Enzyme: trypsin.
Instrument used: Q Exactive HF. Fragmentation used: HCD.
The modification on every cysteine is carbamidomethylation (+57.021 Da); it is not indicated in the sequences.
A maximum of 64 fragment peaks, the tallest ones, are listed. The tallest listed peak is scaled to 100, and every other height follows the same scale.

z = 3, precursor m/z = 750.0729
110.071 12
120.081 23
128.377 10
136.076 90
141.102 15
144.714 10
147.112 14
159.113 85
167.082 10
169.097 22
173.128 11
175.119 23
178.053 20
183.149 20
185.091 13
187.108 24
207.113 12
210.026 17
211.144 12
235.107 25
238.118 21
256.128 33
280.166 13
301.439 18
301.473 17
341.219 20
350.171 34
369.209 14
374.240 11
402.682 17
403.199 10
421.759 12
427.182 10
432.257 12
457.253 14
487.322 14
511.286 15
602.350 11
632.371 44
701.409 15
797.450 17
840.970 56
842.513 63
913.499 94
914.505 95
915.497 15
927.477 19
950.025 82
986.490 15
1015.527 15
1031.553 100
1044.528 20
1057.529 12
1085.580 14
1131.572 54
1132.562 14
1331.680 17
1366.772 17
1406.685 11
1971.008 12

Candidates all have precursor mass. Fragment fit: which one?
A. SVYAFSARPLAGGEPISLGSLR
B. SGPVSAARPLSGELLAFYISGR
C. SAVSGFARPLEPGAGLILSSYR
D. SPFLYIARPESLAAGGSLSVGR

A
The matched b and y ions number 13 for A, 2 for B, 1 for C and 2 for D.

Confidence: high
Fragment matches: immonium F at 120.081, immonium Y at 136.076, a(2) at 159.113, b(2)-H2O at 169.097, y(1) at 175.119, int. PL-CO at 183.149, b(2) at 187.108, int. YA-CO at 207.113, int. PL at 211.144, int. YA at 235.107, b(3) at 350.171, b(4)-H2O at 403.199, y(8)++ at 421.759, y(4) at 432.257, y(6) at 632.371, y(16)++ at 797.450, y(17)++ at 840.970, y(8) at 842.513, y(18)++ at 914.505, y(19)++ at 950.025, y(20)++ at 1031.553, y(14) at 1366.772